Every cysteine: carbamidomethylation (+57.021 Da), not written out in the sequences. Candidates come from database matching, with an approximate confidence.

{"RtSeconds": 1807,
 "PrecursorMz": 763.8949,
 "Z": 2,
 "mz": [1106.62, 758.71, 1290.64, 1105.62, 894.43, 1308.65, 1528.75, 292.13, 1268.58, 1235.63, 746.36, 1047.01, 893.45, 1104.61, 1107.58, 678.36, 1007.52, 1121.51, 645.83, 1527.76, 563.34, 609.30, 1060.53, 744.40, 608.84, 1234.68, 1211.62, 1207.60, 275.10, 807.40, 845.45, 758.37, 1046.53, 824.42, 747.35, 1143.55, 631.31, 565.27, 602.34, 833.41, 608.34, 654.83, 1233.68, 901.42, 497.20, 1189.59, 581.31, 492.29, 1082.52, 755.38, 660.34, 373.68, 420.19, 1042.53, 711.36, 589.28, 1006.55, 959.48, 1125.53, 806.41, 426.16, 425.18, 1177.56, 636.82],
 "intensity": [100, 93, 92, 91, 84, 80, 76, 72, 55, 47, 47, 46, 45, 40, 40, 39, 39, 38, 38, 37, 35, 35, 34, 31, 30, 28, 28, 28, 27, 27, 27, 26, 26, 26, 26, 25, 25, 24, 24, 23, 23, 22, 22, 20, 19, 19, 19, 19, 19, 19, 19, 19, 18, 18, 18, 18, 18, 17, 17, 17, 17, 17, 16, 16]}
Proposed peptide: LKMEELTGGTFTIS (confidence 0.99)
PTMs: none
Elemental formula: C67H111N15O23S
Calculated mass: 1525.7698 Da
Precursor mass error: +3.6 ppm
Explained intensity: 21%
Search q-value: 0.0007
From protein: Dihydrolipoamide acetyltransferase component of pyruvate dehydrogenase complex (MXAN_4217, Q1D4N1)
Protein positions: 321-334
Matched peaks: 1290.64 [b12-H2O] | 1308.65 [b12] | 645.83 [b12-H2O^2+] | 1060.53 [b10] | 744.40 [b6] | 1207.60 [b11] | 845.45 [b7] | 631.31 [b5] | 654.83 [b12^2+] | 1189.59 [b11-H2O] | 755.38 [parent-NH3^2+] | 1042.53 [b10-H2O] | 711.36 [b13^2+] | 959.48 [b9]

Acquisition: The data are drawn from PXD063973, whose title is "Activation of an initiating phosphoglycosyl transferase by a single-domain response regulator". The sample comes from Myxococcus xanthus DK 1622. Sample conditions: strain: DK1622 background; material: cells. The enzyme used for digestion was trypsin. Precursors were fragmented using HCD; instrument: Orbitrap Exploris 480.